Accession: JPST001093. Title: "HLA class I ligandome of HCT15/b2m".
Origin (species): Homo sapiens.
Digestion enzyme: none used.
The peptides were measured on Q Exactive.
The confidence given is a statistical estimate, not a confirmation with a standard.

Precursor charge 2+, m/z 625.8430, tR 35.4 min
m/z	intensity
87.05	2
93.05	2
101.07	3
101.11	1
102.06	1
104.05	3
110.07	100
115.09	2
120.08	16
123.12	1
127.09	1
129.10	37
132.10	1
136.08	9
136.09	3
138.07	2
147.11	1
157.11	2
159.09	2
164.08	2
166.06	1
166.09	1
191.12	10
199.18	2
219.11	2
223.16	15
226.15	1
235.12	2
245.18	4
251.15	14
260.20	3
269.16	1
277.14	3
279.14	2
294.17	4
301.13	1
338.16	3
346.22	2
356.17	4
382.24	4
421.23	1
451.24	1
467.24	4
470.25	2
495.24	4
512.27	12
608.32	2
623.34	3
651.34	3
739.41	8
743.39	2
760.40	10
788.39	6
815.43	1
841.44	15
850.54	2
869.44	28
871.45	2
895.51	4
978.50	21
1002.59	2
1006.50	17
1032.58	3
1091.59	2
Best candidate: AFHRPPYHLL - 99%
Molecular formula: C61H87N17O12
Precursor mass error: -0.5 ppm
Explained intensity: 71%
Species: Homo sapiens
Measured neutral mass: 1249.671 Da
Fragment assignments:
- Imm-H, 110.07
- Imm-F, 120.08
- y1, 132.10
- Imm-Y, 136.08
- a2, 191.12
- b2, 219.11
- int. HL-CO, 223.16
- y2, 245.18
- int. HL, 251.15
- int. HR, 294.17
- int. YH, 301.13
- b3-H2O, 338.16
- b3, 356.17
- y3, 382.24
- int. PPYH, 495.24
- b4, 512.27
- int. PPYHL, 608.32
- y6, 739.41
- a7, 841.44
- b7, 869.44
- y7, 895.51
- a8, 978.50
- b8, 1006.50
- y8, 1032.58